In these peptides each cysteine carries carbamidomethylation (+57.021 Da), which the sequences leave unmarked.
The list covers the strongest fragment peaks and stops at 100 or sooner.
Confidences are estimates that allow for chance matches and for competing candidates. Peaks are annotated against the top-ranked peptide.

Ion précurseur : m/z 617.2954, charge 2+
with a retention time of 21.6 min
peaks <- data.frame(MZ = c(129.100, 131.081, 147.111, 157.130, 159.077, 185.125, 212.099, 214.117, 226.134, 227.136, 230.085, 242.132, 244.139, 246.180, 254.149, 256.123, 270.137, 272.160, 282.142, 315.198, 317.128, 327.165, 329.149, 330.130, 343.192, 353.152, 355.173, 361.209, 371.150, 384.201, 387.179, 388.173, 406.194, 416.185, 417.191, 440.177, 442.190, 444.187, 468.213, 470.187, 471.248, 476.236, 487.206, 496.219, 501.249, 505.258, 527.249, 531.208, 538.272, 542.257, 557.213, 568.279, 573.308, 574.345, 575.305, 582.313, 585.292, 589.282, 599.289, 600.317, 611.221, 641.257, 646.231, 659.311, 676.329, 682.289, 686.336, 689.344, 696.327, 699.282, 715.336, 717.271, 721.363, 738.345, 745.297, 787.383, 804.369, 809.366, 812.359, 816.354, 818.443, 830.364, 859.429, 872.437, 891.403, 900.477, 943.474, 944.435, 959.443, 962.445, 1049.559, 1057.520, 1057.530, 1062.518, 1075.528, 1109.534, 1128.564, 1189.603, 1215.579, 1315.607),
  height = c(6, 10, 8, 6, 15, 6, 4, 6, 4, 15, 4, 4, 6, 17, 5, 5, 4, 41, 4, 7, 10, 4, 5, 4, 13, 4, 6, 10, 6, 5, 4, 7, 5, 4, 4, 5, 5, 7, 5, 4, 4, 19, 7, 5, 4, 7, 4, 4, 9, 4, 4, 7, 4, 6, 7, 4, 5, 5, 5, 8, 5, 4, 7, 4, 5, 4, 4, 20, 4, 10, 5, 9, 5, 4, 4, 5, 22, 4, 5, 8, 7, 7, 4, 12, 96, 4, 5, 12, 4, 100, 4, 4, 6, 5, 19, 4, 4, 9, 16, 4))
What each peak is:
- 131.081: a2
- 147.111: y1
- 159.077: b2
- 214.117: internal NV
- 246.180: y2
- 254.149: b3-H2O
- 272.160: b3
- 329.149: internal DNV
- 330.130: internal VDD
- 343.192: b4
- 361.209: y3
- 476.236: y4
- 527.249: b6-H2O
- 538.272: y10^2
- 575.305: y5
- 659.311: b7
- 689.344: y6
- 804.369: y7
- 891.403: y8
- 944.435: y9-H2O
- 962.445: y9
- 1057.520: y10-H2O
- 1075.528: y10
- 1128.564: y11-H2O
ID: SALASDNVDDVK - 99%
Modifications: none
Elemental formula: C50H84N14O22
Monoisotopic mass: 1232.5885 Da
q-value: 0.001
Precursor neutral mass: 1232.576 Da

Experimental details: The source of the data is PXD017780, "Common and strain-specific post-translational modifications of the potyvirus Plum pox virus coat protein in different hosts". Sample conditions: material: purified virions; extract: phosphopeptide enrichment (IMAC). Protein digestion was performed with trypsin. The experiment used TripleTOF 5600 as its mass spectrometer.